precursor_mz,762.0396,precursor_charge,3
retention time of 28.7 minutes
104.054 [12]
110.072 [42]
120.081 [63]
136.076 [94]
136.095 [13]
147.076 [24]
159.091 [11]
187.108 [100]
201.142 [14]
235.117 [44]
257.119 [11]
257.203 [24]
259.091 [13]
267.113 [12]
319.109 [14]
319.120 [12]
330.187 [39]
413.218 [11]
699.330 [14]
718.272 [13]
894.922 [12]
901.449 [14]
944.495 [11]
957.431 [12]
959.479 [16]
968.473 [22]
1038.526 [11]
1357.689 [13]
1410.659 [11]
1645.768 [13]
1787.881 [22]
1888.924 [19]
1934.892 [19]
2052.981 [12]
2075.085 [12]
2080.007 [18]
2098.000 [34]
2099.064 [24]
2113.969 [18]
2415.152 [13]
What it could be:
1. HPISDHEATLRCWALGFYPA	tentative, 45%
2. HPLSDHEATLRCWALGFYPA	tentative, 45%
Annotated peaks under the best match: 110.07 is imm(H), 120.08 is imm(F), 136.08 is imm(Y), 159.09 is imm(W), 187.11 is y2+, 235.12 is b2+, 267.11 is internal-HE, 330.19 is b3-H2O+, 699.33 is y12++, 959.48 is b17-NH3++, 1787.88 is b16+, 1934.89 is b17+, 2080.01 is b18-H2O+, 2098.00 is b18+

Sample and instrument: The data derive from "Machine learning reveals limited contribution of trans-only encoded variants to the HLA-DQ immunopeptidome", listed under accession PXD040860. Species sampled: Homo sapiens. The sample: run type: fraction series; strain: IHW09004; material: HLA-homozygous B lymphoblastoid cells; medium: RPMI with 15% fetal bovine serum and sodium pyruvate; extract: HLA-DQ-bound peptides (SPVL3 antibody affinity eluate); fraction: RP-HPLC fraction 25. No digest: the peptides were measured without adding a protease. The spectra were recorded on TripleTOF 5600.